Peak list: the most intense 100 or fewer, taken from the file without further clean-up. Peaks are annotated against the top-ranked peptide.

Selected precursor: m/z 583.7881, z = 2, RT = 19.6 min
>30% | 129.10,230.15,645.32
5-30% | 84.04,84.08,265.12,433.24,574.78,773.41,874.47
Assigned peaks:
- 433.24: y4
- 645.32: y6 +PD
- 773.41: y7 +K
- 874.47: y8 +T
- 129.10: y1-H2O
- 230.15: y2-H2O
- 265.12: a2
- 574.78: p-H2O(2+)
- 84.04: imm E-H2O
- 84.08: imm K-NH3
Ranked matches:
1) EYTKPDGQTK (probable, 90%)
Molecular formula: C50H79N13O19; Calculated mass: 1165.5615 Da; Intensity explained: 100%; Backbone bonds with an ion: 4 of 9; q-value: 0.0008; Protein's organism: Saccharomyces cerevisiae; Stretches of unproven order: E1-Y2, P5-D6, G7-K10

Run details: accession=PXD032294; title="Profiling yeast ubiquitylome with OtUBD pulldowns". Sample source (organism): Saccharomyces cerevisiae. Recorded for this sample: material: whole cell lysate, affinity pulldown eluate; medium: YPD; time: mid-exponential phase. The peptides result from digestion with trypsin. The peptides were measured on Q Exactive.